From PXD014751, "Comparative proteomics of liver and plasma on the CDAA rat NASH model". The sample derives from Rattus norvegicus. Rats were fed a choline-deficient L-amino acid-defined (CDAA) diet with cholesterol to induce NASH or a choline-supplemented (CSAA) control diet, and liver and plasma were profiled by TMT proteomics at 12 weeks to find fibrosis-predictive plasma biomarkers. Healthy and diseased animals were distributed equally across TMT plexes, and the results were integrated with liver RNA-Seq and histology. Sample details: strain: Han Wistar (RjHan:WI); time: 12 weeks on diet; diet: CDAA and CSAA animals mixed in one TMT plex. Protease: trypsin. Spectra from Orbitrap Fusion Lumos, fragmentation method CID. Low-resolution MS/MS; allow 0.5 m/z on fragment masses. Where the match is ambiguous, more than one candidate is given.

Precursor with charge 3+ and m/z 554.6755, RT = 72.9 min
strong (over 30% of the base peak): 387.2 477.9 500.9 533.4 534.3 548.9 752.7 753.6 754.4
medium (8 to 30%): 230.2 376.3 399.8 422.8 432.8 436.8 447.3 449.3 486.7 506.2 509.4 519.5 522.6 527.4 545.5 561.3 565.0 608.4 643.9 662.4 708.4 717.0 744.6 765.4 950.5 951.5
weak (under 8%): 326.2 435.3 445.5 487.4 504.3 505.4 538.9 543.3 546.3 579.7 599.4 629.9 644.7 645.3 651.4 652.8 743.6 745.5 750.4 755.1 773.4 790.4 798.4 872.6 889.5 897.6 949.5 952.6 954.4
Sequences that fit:
* [+229.1629]-K[+229.1629]GEVQQSAK[+229.1629], high, 99%
Calculated mass: 1661.0081 Da
Mass error: -2.0 ppm
Share of listed intensity explained: 32%
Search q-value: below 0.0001
Identified fragments: {"376.3": "y1", "447.3": "y2", "662.4": "y4", "790.4": "y5", "889.5": "y6", "445.5": "y6 2+", "387.2": "b3 2+", "872.6": "b4", "500.9": "b5 2+", "565.0": "b6 2+", "608.4": "b7 2+", "643.9": "b8 2+", "548.9": "precursor-H2O 3+"}